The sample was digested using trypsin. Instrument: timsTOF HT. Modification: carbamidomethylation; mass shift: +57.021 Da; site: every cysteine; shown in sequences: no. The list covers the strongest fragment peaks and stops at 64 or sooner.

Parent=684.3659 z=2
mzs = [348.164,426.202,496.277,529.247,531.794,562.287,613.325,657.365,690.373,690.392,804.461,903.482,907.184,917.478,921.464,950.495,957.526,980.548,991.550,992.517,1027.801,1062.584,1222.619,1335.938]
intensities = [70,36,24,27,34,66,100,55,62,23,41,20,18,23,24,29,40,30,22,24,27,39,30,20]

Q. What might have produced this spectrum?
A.
  AAYASTLKN[+0.9840]SNVK	95%

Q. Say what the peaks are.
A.
y9 2+: 496.277
y10 2+: 531.794
y5: 562.287
y11 2+: 613.325
y6: 690.373
b9: 921.464
y9: 991.550
y10: 1062.584